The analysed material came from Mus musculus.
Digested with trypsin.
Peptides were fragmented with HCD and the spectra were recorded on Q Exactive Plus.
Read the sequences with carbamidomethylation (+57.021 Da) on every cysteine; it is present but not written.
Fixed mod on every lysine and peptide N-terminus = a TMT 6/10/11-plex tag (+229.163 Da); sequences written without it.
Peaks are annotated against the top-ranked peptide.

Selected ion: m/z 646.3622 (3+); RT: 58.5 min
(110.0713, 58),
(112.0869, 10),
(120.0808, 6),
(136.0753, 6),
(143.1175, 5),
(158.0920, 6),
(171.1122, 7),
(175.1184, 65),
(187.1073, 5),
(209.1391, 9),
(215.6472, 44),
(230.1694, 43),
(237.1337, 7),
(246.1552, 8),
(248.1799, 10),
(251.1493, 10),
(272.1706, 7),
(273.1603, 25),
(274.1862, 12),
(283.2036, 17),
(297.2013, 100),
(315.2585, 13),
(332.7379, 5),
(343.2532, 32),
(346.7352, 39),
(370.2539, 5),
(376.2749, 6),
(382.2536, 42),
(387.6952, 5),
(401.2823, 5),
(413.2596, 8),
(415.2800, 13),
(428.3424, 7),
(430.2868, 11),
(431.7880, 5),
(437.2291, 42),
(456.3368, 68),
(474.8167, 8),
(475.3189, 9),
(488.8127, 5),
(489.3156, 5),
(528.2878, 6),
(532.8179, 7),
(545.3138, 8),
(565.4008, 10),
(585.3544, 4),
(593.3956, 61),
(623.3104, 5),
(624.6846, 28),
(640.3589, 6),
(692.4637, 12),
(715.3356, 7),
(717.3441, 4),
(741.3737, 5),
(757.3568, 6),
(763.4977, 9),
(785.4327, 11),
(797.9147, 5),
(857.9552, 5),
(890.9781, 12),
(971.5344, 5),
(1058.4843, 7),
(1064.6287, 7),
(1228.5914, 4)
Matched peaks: 110.07 imm(H); 112.09 imm(R-NH3); 143.12 internal-VA-CO; 158.09 y1-NH3; 171.11 internal-VA; 175.12 y1; 187.11 internal-VS; 209.14 internal-HV-CO; 215.65 y3²⁺; 230.17 intact tag; 237.13 internal-HV; 251.15 internal-LH; 273.16 y4²⁺; 297.20 b3²⁺; 315.26 a1; 343.25 b1; 346.74 b4²⁺; 382.25 b5²⁺; 387.70 y6²⁺; 413.26 y3-NH3; 428.34 a2; 430.29 y3; 431.79 b6²⁺; 437.23 y7²⁺; 456.34 b2; 528.29 y4-NH3; 532.82 b8²⁺; 545.31 y4; 565.40 a3; 593.40 b3; 623.31 y11²⁺; 640.36 precursor-H2O³⁺; 692.46 b4; 741.37 y13²⁺; 757.36 y6-NH3; 763.50 b5; 797.91 y14²⁺; 1058.48 y9-NH3; 1064.63 b8; 1228.59 y11-NH3
Proposed peptide: LLHVAVSDVNDDVRR (high, 99%)
Modifications: only the fixed ones; Monoisotopic mass: 1936.0693 Da; Organism: Mus musculus; Observed mass: 1936.065 Da